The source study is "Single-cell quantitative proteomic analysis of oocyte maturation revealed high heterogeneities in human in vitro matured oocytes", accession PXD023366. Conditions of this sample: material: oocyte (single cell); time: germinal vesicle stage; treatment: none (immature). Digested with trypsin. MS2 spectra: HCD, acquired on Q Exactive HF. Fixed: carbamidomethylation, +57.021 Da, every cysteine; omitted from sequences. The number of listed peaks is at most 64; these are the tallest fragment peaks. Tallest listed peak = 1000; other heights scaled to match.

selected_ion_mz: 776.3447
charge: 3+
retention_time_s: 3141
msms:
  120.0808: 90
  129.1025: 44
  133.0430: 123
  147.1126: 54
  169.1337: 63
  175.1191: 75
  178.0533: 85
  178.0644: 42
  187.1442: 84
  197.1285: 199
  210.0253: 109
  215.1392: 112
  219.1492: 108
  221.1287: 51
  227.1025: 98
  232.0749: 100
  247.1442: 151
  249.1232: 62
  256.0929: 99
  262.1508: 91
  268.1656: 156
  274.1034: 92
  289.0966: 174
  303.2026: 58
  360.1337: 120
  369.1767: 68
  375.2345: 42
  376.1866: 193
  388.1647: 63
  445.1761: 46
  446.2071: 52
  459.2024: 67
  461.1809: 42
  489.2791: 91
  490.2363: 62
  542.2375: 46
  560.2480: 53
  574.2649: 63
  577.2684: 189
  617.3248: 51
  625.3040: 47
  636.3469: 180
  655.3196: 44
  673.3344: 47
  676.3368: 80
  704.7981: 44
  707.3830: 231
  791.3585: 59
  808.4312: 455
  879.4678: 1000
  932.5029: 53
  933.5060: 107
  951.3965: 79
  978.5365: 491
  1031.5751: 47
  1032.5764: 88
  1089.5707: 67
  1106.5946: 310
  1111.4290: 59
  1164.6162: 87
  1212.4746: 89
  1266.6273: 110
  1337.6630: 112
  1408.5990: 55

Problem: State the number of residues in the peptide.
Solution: Residues: 20.

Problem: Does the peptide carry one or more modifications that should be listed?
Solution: No, nothing to report.

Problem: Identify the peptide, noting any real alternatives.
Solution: VFEVPEMSPVTCCDVSSNNR (0.99)

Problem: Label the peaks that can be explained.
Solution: 120.0808 (imm. F), 133.0430 (imm. C(cam)), 175.1191 (y1+), 219.1492 (a2+), 247.1442 (b2+), 376.1866 (b3+), 490.2363 (y4+), 560.2480 (y5-NH3+), 577.2684 (y5+), 676.3368 (y6+), 704.7981 (y12++), 791.3585 (y7+), 951.3965 (y8+), 1111.4290 (y9+), 1212.4746 (y10+), 1408.5990 (y12+)
Probable second peptide in the scan: LTACQVATAFNLSR [z=2] - 215.1392 (b2+), 262.1508 (y2+), 375.2345 (y3+), 446.2071 (b4+), 489.2791 (y4+), 574.2649 (b5+), 636.3469 (y5+), 673.3344 (b6+), 707.3830 (y6+), 808.4312 (y7+), 879.4678 (y8+), 978.5365 (y9+), 1106.5946 (y10+), 1266.6273 (y11+), 1337.6630 (y12+)